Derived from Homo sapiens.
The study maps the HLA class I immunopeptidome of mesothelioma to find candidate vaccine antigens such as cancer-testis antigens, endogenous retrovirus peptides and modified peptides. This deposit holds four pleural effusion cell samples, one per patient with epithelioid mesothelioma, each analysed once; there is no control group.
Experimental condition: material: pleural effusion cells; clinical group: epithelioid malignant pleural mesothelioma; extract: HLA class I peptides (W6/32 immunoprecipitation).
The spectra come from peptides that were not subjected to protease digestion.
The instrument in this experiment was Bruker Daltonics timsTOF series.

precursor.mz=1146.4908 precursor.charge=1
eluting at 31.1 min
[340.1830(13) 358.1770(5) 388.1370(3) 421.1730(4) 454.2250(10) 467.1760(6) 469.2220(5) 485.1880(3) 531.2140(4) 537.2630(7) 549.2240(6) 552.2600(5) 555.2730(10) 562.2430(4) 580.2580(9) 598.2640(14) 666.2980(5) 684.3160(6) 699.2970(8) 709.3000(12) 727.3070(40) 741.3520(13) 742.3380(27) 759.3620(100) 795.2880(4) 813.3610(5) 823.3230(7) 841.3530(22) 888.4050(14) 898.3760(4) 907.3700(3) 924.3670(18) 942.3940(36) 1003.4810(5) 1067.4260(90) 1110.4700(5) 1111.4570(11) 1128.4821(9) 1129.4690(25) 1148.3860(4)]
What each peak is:
ion	m/z
y4	549.2240
y6	759.3620
y7	888.4050
b3	388.1370
b4	485.1880
b5	598.2640
b6	727.3070
b7	841.3530
b8	942.3940
y4-H2O	531.2140
y6-H2O	741.3520
y6-NH3	742.3380
b4-H2O	467.1760
b5-H2O	580.2580
b6-H2O	709.3000
b7-H2O	823.3230
b8-H2O	924.3670
a7	813.3610
parent-H2O	1128.4821
parent-NH3	1129.4690
internal-EPL	340.1830
internal-PLEN	454.2250
internal-EEPL	469.2220
internal-PLENT	555.2730
Ranking:
#1 EEEPLENTW (secure, 99%)
Modifications: none | Molecular formula: C50H71N11O20 | Theoretical neutral mass: 1145.4877 Da | Precursor mass error: -3.6 ppm | Matched intensity: 71% | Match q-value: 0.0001 | Order taken from the database: none